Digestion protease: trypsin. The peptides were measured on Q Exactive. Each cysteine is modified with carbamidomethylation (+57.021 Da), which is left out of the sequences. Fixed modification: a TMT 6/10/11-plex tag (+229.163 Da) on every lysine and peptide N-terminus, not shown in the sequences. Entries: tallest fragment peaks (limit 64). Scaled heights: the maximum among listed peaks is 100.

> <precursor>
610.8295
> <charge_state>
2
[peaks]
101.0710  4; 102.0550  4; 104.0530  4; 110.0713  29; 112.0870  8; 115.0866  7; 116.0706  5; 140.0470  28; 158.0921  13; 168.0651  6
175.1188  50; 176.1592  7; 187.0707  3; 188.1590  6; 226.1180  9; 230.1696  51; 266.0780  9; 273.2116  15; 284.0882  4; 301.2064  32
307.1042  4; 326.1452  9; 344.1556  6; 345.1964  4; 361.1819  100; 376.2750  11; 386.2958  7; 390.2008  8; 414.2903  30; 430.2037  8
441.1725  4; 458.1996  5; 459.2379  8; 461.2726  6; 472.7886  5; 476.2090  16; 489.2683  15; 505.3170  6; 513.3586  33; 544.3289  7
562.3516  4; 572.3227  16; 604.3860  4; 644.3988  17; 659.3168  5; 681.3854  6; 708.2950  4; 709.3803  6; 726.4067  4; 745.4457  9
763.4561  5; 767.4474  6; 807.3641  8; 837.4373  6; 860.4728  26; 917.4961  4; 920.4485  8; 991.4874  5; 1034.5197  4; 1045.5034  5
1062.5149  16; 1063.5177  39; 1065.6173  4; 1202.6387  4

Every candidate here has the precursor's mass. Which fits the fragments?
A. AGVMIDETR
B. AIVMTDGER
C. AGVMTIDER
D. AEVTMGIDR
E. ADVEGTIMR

Answer: B (AIVMTDGER). The b and y ions that match come to 3 for A, 13 for B, 4 for C, 3 for D and 3 for E.

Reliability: firm, 99%
Fragment assignments:
102.0550 immonium E
104.0530 immonium M
112.0870 immonium R-NH3
158.0921 y1-NH3
175.1188 y1
187.0707 internal GE
230.1696 cleaved tag
273.2116 a1
301.2064 b1
344.1556 y3-NH3
361.1819 y3
386.2958 a2
414.2903 b2
458.1996 y4-H2O
476.2090 y4
513.3586 b3
644.3988 b4
708.2950 y6
745.4457 b5
807.3641 y7
860.4728 b6
917.4961 b7
920.4485 y8